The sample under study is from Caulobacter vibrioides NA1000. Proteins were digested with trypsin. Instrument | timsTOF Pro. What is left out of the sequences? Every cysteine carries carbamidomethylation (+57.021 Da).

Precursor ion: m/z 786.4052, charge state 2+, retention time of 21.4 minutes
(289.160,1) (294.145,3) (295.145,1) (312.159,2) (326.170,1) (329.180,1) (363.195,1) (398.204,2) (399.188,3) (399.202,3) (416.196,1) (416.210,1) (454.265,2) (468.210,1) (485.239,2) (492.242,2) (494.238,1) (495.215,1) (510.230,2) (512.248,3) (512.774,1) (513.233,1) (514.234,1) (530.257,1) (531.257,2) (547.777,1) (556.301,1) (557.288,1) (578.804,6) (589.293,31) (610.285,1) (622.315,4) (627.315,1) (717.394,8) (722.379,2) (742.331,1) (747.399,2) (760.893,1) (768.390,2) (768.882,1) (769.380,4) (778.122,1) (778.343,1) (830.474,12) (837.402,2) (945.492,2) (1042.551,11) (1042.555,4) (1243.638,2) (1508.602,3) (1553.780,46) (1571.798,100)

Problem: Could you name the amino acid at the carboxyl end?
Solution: Arginine, i.e. R.

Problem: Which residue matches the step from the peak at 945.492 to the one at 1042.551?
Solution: The two peaks differ by 97.059; this matches proline (P), residue mass 97.053.

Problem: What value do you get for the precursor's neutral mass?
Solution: Using (m/z − 1.00728) × 2, the mass is 1570.796 Da.

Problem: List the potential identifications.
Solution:
1) QSISNPDLKPETSR [confident]

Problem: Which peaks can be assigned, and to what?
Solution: 312.159 [b3-NH3+]; 326.170 [PDL internal]; 329.180 [b3+]; 363.195 [y3+]; 398.204 [b4-H2O+]; 399.188 [b4-NH3+]; 416.210 [b4+]; 454.265 [PDLK internal]; 492.242 [y4+]; 512.248 [b5-H2O+]; 512.774 [y9-H2O++]; 513.233 [b5-NH3+]; 530.257 [b5+]; 578.804 [y10++]; 589.293 [y5+]; 610.285 [b6-NH3+]; 622.315 [y11++]; 627.315 [b6+]; 717.394 [y6+]; 722.379 [y13++]; 742.331 [b7+]; 830.474 [y7+]; 837.402 [b8-H2O+]; 945.492 [y8+]; 1042.551 [y9+]; 1243.638 [y11+]; 1571.798 [parent+]